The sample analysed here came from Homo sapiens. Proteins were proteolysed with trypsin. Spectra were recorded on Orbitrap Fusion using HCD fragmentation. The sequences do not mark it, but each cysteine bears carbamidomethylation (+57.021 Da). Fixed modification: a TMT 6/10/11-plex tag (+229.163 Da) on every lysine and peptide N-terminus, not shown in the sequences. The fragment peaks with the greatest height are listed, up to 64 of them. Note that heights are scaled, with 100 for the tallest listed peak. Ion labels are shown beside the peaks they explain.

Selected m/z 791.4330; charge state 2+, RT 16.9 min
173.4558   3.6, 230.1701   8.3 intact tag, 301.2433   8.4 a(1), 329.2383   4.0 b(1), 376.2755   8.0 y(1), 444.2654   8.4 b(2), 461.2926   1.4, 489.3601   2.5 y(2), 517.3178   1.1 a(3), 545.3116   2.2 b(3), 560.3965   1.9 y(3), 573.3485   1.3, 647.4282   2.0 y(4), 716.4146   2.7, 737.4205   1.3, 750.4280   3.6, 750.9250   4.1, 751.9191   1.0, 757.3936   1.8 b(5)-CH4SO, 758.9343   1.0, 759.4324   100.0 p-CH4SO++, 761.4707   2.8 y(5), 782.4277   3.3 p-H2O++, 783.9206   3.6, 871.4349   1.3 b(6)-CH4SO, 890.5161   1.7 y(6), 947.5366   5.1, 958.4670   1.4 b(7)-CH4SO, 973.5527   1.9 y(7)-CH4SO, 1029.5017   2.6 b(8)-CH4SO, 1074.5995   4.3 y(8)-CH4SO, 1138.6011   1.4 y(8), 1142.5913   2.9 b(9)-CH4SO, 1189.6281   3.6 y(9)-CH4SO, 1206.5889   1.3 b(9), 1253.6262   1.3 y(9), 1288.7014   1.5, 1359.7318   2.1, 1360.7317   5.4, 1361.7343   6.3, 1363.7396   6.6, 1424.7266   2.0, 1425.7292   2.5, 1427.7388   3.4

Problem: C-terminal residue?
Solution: Lysine, K.

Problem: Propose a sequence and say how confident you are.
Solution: VDTM[Oxidation]ENSAIK
Posterior probability: 99%

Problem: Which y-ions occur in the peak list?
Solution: y1, y2, y3, y4, y5, y6, y8 and y9.

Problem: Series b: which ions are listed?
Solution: b1, b2, b3 and b9.

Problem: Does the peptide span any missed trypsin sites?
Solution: No.

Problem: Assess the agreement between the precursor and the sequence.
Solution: Error +1.8 ppm vs. calculated m/z 791.4316.